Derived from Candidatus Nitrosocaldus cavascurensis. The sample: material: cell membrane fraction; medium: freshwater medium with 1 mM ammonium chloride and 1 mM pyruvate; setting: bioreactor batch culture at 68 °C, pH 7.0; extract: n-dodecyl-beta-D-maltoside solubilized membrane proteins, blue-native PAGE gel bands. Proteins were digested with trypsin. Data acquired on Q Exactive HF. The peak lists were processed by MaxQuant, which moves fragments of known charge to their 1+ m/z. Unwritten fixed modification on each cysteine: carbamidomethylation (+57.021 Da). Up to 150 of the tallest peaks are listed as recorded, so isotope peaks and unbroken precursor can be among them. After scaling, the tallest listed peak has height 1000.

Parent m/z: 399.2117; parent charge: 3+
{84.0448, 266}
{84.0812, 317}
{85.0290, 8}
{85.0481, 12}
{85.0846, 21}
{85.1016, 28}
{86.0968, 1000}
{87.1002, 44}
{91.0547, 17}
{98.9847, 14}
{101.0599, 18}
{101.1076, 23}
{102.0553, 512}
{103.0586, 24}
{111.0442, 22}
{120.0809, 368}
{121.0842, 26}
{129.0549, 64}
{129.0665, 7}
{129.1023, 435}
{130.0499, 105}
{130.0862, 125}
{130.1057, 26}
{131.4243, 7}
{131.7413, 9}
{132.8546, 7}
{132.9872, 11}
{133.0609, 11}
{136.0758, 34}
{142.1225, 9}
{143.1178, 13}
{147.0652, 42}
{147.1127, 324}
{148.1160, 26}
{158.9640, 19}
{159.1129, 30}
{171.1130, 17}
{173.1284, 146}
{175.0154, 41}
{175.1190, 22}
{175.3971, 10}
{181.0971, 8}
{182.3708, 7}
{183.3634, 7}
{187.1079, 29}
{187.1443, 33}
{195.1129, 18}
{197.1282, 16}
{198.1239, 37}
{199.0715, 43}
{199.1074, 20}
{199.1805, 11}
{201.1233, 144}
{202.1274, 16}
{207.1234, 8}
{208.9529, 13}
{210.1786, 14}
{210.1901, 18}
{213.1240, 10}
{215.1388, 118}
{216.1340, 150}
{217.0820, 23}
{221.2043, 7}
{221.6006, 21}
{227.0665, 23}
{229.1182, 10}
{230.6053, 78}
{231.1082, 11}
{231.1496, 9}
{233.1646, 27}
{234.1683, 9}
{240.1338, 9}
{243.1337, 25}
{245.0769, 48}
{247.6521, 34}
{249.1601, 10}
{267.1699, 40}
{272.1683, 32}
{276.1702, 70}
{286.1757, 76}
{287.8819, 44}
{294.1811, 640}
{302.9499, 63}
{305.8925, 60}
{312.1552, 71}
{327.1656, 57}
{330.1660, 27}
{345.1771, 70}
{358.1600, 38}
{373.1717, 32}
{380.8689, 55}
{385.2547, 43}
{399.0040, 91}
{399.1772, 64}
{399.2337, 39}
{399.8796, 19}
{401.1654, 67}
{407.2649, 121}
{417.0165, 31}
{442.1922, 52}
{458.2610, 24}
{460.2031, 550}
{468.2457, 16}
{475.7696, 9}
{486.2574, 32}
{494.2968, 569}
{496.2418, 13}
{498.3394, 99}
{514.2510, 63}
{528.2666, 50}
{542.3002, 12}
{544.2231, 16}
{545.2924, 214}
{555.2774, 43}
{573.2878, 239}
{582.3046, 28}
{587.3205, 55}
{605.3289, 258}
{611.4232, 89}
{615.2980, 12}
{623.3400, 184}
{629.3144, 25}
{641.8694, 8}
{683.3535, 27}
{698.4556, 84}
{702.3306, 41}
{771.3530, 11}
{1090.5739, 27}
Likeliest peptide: SKEDLESLFK (high)
Calculated mass: 1194.6132 Da; Share of listed intensity explained: 78%; From protein: Tritrans,polycis-undecaprenyl-diphosphate synthase (geranylgeranyl-diphosphate specific) (uppS, A0A2K5APZ6); Residues: 95-104; Taxon: Candidatus Nitrosocaldus; Neutral mass: 1194.613 Da; Order not shown by the fragments: S1-K2
Fragment annotation: y1 147.1127, y2 294.1811, y3 407.2649, y4 494.2968, y4++ 247.6521, y5 623.3400, b2 216.1340, b3 345.1771, b4 460.2031, b4++ 230.6053, b5 573.2878, b6 702.3306, y1-H2O 129.1023, y1-NH3 130.0862, y2-H2O 276.1702, y5-H2O 605.3289, y9-H2O 1090.5739, b2-H2O 198.1239, b2-NH3 199.1074, b3-H2O 327.1656, b4-H2O 442.1922, b4-H2O++ 221.6006, b5-H2O 555.2774, b7-H2O 771.3530, a5 545.2924, SL-CO internal 173.1284, ES-H2O internal 199.0715, SL internal 201.1233, LE-CO internal 215.1388, ES internal 217.0820, ED-H2O internal 227.0665, DL internal 229.1182, LE internal 243.1337, ED internal 245.0769, LES-H2O internal 312.1552, LES internal 330.1660, EDL internal 358.1600, KED internal 373.1717, KEDL internal 486.2574, E-H2O immonium 84.0448, K-NH3 immonium 84.0812, L/I immonium 86.0968, K immonium 101.1076, E immonium 102.0553, F immonium 120.0809, E-H2O immonium 13C 85.0481, K-NH3 immonium 13C 85.0846, L/I immonium 13C 87.1002, E immonium 13C 103.0586, F immonium 13C 121.0842, y1-H2O 13C 130.1057, y1 13C 148.1160, SL internal 13C 202.1274, b4++ 13C 231.1082